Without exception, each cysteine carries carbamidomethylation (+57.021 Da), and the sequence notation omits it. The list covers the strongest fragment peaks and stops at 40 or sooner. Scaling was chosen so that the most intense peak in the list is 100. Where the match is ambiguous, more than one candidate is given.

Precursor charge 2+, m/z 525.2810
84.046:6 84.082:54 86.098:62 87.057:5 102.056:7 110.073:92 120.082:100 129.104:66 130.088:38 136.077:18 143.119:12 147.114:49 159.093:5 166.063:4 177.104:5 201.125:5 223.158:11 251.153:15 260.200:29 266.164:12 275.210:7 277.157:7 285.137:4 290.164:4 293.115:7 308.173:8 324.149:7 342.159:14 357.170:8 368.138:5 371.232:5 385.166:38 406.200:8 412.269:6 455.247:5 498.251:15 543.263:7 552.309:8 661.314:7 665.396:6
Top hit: (ac)-DNLYLELK
Estimated confidence: high
Other possibilities: none
Modifications: acetylation on the N-terminus; Precursor mass error: +3.2 ppm; Share of listed intensity explained: 52%; Bond coverage: 4 of 7; Measured neutral mass: 1048.547 Da
Fragment annotation:
147.114,y1
260.200,y2
665.396,y5
385.166,b3
661.314,b5
129.104,y1-H2O
130.088,y1-NH3
371.232,y3-H2O
406.200,int YLE
84.046,immonium E-H2O
84.082,immonium K-NH3
86.098,immonium L/I
87.057,immonium N
102.056,immonium E
136.077,immonium Y

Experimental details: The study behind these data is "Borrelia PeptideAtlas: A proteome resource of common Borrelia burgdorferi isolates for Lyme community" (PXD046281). Sample source (organism): Borreliella burgdorferi.